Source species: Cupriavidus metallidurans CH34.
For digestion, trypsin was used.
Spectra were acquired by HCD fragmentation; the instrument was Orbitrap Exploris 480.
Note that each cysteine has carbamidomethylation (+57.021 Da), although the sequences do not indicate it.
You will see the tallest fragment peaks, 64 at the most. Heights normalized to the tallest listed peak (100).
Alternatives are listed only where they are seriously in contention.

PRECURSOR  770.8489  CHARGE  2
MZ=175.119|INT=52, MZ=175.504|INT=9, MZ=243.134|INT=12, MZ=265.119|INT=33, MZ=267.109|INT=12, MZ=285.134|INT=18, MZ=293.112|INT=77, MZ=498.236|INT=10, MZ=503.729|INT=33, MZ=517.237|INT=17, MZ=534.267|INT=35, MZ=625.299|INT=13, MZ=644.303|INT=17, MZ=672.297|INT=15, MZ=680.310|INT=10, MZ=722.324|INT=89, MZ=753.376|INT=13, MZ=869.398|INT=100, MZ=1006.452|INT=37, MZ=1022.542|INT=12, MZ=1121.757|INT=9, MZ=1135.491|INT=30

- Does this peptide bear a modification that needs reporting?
  None.

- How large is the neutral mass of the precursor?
  The value is 1539.683 Da, the product of (m/z − 1.00728) and 2.

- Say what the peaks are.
  y1 (175.119), y4 (534.267), y6 (722.324), y7 (869.398), y8 (1006.452), y8++ (503.729), y9 (1135.491), b2 (293.112), b5 (672.297), y11-H2O++ (680.310), a2 (265.119), a5 (644.303), EL internal (243.134), EH internal (267.109), HF internal (285.134)

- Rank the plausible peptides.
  {"YELEHFGMPFDR": "99%"}

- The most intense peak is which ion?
  The peak at m/z 869.398 is assigned to y7, which represents the last 7 residues (FGMPFDR), charge 1+.

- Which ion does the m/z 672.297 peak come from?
  The peak at m/z 672.297 is the ion b5, which here means the first 5 residues (YELEH), charge 1+.

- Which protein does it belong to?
  Succinate dehydrogenase flavoprotein subunit (sdhA, Q1LKG5), residues 102 to 113.